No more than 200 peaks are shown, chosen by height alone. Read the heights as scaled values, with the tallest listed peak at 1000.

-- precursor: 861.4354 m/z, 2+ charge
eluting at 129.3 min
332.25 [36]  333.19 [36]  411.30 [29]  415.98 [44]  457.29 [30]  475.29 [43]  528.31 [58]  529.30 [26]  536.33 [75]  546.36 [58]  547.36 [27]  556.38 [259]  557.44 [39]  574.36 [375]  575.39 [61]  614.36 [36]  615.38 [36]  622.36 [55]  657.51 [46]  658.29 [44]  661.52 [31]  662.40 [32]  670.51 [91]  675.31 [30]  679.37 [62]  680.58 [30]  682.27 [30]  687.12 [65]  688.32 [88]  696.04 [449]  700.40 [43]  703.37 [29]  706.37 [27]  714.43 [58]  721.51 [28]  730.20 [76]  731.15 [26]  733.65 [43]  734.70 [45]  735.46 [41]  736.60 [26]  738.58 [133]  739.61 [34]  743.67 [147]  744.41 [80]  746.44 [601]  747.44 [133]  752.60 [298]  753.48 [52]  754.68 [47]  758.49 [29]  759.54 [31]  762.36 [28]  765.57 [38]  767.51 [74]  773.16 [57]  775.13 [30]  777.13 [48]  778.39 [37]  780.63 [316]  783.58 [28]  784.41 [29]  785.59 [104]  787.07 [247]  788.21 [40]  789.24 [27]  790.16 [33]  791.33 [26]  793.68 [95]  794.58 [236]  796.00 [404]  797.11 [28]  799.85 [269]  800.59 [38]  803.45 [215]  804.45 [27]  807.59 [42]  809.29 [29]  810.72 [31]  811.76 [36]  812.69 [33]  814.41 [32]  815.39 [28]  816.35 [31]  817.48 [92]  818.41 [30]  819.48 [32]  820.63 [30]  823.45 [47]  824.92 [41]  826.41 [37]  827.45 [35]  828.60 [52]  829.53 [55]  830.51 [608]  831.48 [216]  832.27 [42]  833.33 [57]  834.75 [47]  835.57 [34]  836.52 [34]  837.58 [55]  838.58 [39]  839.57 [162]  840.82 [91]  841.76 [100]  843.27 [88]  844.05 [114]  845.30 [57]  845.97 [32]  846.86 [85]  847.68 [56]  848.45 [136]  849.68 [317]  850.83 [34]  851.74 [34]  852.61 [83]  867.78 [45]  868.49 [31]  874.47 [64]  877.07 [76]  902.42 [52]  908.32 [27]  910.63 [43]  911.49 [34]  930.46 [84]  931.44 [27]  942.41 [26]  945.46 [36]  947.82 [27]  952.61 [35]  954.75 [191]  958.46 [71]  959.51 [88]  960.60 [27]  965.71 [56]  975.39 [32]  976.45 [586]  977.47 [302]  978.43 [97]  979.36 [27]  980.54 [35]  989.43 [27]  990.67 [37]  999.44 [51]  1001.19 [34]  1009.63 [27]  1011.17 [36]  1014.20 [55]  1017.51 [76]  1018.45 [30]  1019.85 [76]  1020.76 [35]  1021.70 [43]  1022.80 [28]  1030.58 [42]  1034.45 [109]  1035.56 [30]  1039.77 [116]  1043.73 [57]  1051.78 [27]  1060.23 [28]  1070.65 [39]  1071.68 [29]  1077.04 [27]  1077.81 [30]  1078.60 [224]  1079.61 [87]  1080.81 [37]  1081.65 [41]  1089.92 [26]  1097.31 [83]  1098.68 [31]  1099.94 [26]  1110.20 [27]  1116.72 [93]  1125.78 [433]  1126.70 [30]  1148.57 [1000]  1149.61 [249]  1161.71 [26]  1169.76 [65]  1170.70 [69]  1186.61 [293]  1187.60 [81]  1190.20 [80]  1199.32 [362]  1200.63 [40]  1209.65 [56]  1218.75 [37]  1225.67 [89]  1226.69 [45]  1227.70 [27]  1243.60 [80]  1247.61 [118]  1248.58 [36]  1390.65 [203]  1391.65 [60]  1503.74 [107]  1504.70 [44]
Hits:
- IYPTVNC(cam)QPLGM(ox)ISL - very high
Formula: C76H124N18O23S2
Calculated monoisotopic mass: 1720.8528 Da
Error: +2.0 ppm
Share of listed intensity explained: 33%
Bond coverage: 9 of 14
Source protein: Kininogen-1 (KNG1, P01042)
Taxon: Homo sapiens
Order not shown by the fragments: I1-T4, P9-L10, S14-L15
Interpreted peaks:
  1148.57 y10
  746.44 y7
  976.45 b8
  574.36 b5
  977.47 b8 iso1
  1186.61 b10
  556.38 b5-H2O
  1149.61 y10 iso1
  1390.65 b12
  848.45 b7
  747.44 y7 iso1
  1247.61 y11
  1034.45 y9
  1503.74 b13
  670.51 b6-H2O
  1225.67 b11-H2O
  959.51 b8-NH3
  688.32 b6
  852.61 precursor-H2O²⁺
  1187.60 b10 iso1
  1243.60 b11
  1017.51 y9-NH3
  536.33 y5
  958.46 b8-H2O
  874.47 y8
  575.39 b5 iso1
  1391.65 b12 iso1
  546.36 a5
  1504.70 b13 iso1
  475.29 b4
  557.44 b5-H2O iso1
  1248.58 y11 iso1
  332.25 y3
  1035.56 y9 iso1
  457.29 b4-H2O
  1018.45 y9-NH3 iso1
  960.60 b8-NH3 iso1

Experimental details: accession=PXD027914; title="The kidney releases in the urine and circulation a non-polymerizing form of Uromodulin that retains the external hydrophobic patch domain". Taxon: Homo sapiens. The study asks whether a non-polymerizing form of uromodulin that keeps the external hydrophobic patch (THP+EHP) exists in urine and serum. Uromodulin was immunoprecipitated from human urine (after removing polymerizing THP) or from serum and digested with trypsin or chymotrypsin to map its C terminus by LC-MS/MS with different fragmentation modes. Enzyme: trypsin. MS2 fragmentation method: CID. MS2 resolution: low (0.5 m/z tolerance).